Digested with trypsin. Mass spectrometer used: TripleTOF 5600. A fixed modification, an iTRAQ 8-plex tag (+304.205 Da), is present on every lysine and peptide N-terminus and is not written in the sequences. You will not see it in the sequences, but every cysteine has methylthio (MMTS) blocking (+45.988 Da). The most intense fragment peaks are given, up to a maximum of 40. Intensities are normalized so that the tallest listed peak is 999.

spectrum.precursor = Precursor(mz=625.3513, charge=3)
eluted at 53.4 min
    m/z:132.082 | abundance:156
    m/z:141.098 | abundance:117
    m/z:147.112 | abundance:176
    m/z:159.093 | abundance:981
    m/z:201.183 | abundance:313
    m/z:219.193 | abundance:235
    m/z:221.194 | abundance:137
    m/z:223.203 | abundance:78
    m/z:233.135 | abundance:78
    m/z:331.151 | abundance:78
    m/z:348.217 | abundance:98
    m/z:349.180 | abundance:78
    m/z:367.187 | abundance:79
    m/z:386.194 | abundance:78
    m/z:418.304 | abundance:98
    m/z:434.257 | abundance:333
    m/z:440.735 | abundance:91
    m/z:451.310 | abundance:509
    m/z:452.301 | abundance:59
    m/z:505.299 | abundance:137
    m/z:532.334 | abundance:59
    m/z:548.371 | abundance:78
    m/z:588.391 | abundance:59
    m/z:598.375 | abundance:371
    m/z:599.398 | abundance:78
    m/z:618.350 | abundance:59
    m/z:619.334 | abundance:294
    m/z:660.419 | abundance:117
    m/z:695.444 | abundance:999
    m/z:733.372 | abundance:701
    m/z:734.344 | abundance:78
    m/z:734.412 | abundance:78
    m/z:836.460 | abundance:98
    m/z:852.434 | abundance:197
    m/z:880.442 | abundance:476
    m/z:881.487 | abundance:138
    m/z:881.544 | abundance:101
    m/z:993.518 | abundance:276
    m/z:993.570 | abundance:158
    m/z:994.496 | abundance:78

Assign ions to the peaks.
159.093: imm W
348.217: y3²⁺
434.257: b1
451.310: y1
505.299: b2
619.334: b3
695.444: y3
733.372: b4
880.442: b5
993.518: b6

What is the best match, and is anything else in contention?
EANNFLWPFK
Chance of being right: 0.99

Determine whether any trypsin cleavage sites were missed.
No.